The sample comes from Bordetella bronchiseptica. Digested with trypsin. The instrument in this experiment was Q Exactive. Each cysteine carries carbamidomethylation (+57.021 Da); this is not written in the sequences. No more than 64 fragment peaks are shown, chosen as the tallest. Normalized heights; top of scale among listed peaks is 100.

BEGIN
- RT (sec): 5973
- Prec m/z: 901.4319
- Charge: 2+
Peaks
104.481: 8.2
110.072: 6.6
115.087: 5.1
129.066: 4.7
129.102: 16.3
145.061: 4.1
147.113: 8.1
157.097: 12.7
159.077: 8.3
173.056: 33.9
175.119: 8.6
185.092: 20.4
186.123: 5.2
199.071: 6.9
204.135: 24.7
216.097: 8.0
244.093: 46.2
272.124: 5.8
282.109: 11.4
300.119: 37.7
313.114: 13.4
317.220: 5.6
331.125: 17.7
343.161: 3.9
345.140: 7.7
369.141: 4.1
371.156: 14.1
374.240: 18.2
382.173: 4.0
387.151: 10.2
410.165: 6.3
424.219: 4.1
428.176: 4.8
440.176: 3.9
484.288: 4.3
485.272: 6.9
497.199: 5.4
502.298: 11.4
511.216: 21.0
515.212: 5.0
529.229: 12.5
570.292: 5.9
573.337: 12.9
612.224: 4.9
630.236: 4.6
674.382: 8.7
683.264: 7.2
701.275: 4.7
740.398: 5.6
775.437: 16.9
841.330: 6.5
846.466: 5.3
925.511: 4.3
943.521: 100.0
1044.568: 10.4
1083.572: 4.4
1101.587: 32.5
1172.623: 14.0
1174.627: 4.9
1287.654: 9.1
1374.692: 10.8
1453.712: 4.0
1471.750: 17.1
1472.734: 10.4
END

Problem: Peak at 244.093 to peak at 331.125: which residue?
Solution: The gap equals 87.032 and corresponds to serine (S), which has a residue mass of 87.032.

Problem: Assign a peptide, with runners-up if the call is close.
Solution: DGASPSDAGTPATTAQGLGK
How sure: 99%

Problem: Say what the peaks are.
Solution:
129.066 internal-GA
129.102 y1-H2O
145.061 a2
147.113 y1
157.097 internal-SP-CO
159.077 internal-AS
173.056 b2
185.092 internal-SP
186.123 y2-H2O
204.135 y2
216.097 a3
244.093 b3
272.124 internal-SPS
282.109 internal-PSD-H2O
300.119 internal-PSD
313.114 b4-H2O
317.220 y3
331.125 b4
343.161 internal-ASPS
345.140 internal-DAGT
371.156 internal-PSDA
374.240 y4
387.151 internal-SPSD
410.165 b5-H2O
428.176 b5
485.272 y5-NH3
497.199 b6-H2O
502.298 y5
515.212 b6
529.229 internal-PSDAGT
570.292 internal-PATTAQ
573.337 y6
612.224 b7-H2O
630.236 b7
674.382 y7
683.264 b8-H2O
701.275 b8
775.437 y8
841.330 b10-H2O
846.466 y9
925.511 y10-H2O
943.521 y10
1044.568 y11
1083.572 y12-H2O
1101.587 y12
1172.623 y13
1287.654 y14
1374.692 y15
1453.712 y16-H2O
1471.750 y16

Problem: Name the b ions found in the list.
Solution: b2, b3, b4, b5, b6, b7 and b8.

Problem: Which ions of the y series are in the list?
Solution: y1, y2, y3, y4, y5, y6, y7, y8, y9, y10, y11, y12, y13, y14, y15 and y16.